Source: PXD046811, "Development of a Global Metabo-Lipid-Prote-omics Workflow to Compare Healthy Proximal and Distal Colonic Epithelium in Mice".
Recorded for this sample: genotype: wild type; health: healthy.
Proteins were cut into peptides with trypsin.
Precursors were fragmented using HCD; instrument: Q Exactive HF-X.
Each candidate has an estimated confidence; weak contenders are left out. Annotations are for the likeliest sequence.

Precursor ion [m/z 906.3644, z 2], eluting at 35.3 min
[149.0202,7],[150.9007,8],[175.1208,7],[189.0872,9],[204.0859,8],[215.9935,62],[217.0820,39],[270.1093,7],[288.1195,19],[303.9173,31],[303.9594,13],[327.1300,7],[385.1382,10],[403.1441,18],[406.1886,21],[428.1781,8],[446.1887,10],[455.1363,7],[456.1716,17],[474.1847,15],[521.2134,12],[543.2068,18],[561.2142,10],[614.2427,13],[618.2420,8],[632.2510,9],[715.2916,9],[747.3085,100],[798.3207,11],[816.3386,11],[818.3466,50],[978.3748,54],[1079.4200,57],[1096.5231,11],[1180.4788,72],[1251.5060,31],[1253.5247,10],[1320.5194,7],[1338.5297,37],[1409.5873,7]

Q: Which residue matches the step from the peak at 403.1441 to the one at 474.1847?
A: The residue mass of alanine (A) is 71.0371, which matches the gap of 71.0406.

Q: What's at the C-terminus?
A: It is arginine (R).

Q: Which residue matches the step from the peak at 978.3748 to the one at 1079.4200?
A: The gap equals 101.0452 and corresponds to threonine (T), which has a residue mass of 101.0477.

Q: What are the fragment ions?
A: y1 +R (175.1208); y3 +C[Carbamidomethyl]A (406.1886); y4 +D (521.2134); y6 +PE (747.3085); y7 +A (818.3466); y8 +C[Carbamidomethyl] (978.3748); y9 +T (1079.4200); y10 +T (1180.4788); y11 +A (1251.5060); y12 +S (1338.5297); y13 +A (1409.5873); y15^2 +AD (798.3207); b2 +SE (217.0820); b3 +A (288.1195); b4 +D (403.1441); b5 +A (474.1847); b6 +S (561.2142); b7 +A (632.2510); y12-H2O (1320.5194); b3-H2O (270.1093); b4-H2O (385.1382); b5-H2O (456.1716); b6-H2O (543.2068); b7-H2O (614.2427); b8-H2O (715.2916); b9-H2O (816.3386); a2 (189.0872); a5 (446.1887)

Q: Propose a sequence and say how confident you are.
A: SEADASATTC[Carbamidomethyl]APEDC[Carbamidomethyl]AR (confident, 99%)

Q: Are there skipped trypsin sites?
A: Count: 0.

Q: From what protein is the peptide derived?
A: A-kinase anchor protein 9 (Akap9, Q70FJ1), residues 1734 to 1750.

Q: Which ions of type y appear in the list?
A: y1, y3, y4, y6, y7, y8, y9, y10, y11, y12, y13 and y15.